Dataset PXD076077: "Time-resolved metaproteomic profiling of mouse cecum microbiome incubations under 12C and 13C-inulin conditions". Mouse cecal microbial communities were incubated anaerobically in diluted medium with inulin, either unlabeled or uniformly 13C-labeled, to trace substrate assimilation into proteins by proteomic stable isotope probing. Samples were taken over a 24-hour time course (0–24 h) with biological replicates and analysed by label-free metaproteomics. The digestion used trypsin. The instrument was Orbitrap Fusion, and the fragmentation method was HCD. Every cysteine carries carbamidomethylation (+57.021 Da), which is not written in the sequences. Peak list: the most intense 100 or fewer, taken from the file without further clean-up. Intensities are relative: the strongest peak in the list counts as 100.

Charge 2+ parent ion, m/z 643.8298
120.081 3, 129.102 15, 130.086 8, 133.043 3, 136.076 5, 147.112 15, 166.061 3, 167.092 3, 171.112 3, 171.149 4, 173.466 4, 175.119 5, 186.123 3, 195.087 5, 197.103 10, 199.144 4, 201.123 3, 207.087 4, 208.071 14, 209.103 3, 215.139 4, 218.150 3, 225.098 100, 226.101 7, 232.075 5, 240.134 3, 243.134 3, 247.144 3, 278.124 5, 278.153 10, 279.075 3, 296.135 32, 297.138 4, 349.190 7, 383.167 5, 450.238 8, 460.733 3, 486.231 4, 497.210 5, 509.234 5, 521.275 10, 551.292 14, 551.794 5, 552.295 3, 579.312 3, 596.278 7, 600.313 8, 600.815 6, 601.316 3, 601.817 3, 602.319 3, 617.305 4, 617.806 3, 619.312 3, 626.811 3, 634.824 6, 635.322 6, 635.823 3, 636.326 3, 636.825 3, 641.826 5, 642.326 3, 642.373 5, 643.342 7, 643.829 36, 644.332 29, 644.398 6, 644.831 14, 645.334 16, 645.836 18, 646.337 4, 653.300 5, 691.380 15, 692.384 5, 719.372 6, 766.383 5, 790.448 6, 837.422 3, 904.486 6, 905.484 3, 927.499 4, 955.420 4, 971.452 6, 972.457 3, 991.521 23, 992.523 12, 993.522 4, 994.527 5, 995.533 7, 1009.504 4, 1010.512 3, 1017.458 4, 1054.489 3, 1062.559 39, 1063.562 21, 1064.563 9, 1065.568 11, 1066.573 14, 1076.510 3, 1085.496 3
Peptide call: SHASNVGIATAMK (99%)
Mods: none | Calculated mass: 1285.6449 Da | Error: +0.1 ppm | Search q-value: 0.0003 | Residues whose order the peaks leave open: none
Labelled peaks: y1-H2O at 129.102 | y1-NH3 at 130.086 | y1 at 147.112 | int GI at 171.112 | a2 at 197.103 | b2-H2O at 207.087 | int HA at 209.103 | b2 at 225.098 | b2 13C at 226.101 | b3-H2O at 278.124 | y2 at 278.153 | b3 at 296.135 | b3 13C at 297.138 | y3 at 349.190 | b4 at 383.167 | y4 at 450.238 | b10-H2O^2 at 460.733 | b5 at 497.210 | y5 at 521.275 | b6 at 596.278 | y12^2 at 600.313 | y12^2 13C at 600.815 | y12^2 13C2 at 601.316 | y12^2 13C3 at 601.817 | parent-H2O^2 at 634.824 | parent-H2O^2 13C at 635.322 | parent-H2O^2 13C2 at 635.823 | parent-H2O^2 13C3 at 636.326 | parent^2 at 643.829 | parent^2 13C at 644.332 | parent^2 13C2 at 644.831 | parent^2 13C3 at 645.334 | b7 at 653.300 | y7 at 691.380 | y7 13C at 692.384 | b8 at 766.383 | y8 at 790.448 | b9 at 837.422 | y9 at 904.486 | y9 13C at 905.484 | y10 at 991.521 | y10 13C at 992.523 | y10 13C2 at 993.522 | y10 13C3 at 994.527 | b11 at 1009.504 | b11 13C at 1010.512 | y11 at 1062.559 | y11 13C at 1063.562 | y11 13C2 at 1064.563 | y11 13C3 at 1065.568